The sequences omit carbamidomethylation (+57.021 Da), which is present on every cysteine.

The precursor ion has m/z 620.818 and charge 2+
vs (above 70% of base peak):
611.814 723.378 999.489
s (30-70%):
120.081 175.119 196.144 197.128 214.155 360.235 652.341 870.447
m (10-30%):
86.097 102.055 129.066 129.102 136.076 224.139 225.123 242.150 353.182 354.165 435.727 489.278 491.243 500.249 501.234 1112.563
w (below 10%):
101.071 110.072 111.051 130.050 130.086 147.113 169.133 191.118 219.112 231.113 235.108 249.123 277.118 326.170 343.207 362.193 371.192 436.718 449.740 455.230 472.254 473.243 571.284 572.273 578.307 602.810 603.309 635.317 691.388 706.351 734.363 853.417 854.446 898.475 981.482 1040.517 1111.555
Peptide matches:
* QIEFAYEGKR (99%)
Modifications: none
Calculated mass: 1239.6248 Da
Matched intensity: 79%
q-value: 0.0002
Source protein: RagB/SusD domain protein (PBR_1733, D8DW12)
Location: 538-547
Neutral mass: 1239.621 Da
Residues the ladder does not order: G8-K9
Interpreted peaks: 999.489: y8; 611.814: prec-H2O++; 723.378: y6; 214.155: a2; 870.447: y7; 652.341: y5; 120.081: immonium F; 175.119: y1; 360.235: y3; 354.165: b3-NH3; 489.278: y4; 224.139: b2-H2O; 353.182: b3-H2O; 102.055: immonium E; 225.123: b2-NH3; 242.150: b2; 501.234: b4-NH3; 86.097: immonium L/I; 435.727: y7++; 500.249: y8++; 136.076: immonium Y; 1112.563: y9; 491.243: y8-H2O++; 371.192: b3; 981.482: y8-H2O; 101.071: a1; 572.273: b5-NH3; 362.193: y6++; 277.118: int(EF); 249.123: int(EF-CO); 472.254: y4-NH3; 571.284: b5-H2O; 343.207: y3-NH3; 706.351: y6-NH3; 235.108: int(AY); 853.417: y7-NH3; 635.317: y5-NH3; 219.112: int(FA); 191.118: int(FA-CO)

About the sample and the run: The origin of the sample is Segatella baroniae B14. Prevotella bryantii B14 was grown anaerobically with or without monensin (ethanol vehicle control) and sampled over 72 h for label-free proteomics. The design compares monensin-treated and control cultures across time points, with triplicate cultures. Recorded for this sample: strain: B14; material: cells; medium: M2-B. Protease: trypsin. Recorded with HCD fragmentation (instrument: Q Exactive HF).